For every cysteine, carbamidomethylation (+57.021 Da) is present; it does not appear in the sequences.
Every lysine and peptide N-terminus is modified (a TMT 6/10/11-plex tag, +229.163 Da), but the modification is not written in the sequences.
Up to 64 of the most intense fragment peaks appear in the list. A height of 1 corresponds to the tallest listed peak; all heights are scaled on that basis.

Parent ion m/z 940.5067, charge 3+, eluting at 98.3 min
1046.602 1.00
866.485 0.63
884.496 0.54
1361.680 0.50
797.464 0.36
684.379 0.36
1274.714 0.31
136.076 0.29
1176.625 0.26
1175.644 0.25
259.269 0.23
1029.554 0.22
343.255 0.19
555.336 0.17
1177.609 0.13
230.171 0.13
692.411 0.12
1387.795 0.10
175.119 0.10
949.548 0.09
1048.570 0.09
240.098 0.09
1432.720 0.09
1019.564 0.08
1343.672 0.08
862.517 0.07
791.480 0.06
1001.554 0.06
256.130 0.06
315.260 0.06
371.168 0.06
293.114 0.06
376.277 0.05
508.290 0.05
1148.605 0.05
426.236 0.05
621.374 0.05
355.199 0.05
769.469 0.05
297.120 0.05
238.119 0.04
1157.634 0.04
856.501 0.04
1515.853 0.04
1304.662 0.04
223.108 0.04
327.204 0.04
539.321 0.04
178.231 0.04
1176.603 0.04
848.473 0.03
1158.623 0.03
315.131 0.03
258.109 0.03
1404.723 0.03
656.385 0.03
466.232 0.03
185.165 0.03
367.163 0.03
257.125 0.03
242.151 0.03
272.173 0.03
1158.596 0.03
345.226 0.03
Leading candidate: LPDELSYEQGALVEPSAVALYAVR - 0.99
Elemental formula: C125[13C]4H204N29[15N]O40; Theoretical neutral mass: 2818.4956 Da; Precursor error: +1.0 ppm; Intensity explained: 85%; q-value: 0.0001; Organism: Bacillus subtilis
Marked peaks: immonium Y (136.076), y1 (175.119), whole tag (230.171), int(PSA-H2O) (238.119), int(EQ-H2O) (240.098), int(GAL) (242.151), int(PSA) (256.130), int(QGA) (257.125), int(EQ) (258.109), int(YE) (293.114), int(EQG-H2O) (297.120), int(EQG) (315.131), a1 (315.260), b1 (343.255), y3 (345.226), int(PSAV) (355.199), int(PSAVA) (426.236), y4 (508.290), int(PSAVAL) (539.321), b3 (555.336), y5 (621.374), a4 (656.385), b4 (684.379), y6 (692.411), a5 (769.469), y7 (791.480), b5 (797.464), a6 (856.501), y8 (862.517), b6-H2O (866.485), b6 (884.496), y9 (949.548), b7-H2O (1029.554), y10 (1046.602), a8 (1148.605), y11-H2O (1157.634), b8-H2O (1158.596), y11-NH3 (1158.623), y11 (1175.644), b8 (1176.603), y12 (1274.714), b9 (1304.662), b10-H2O (1343.672), b10 (1361.680), y13 (1387.795), a11 (1404.723), b11 (1432.720), y15 (1515.853)

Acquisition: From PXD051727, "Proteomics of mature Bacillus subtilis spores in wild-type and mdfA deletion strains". The specimen is from Bacillus subtilis PY79. Proteolysis was carried out with trypsin. Instrument for these spectra: Orbitrap Fusion.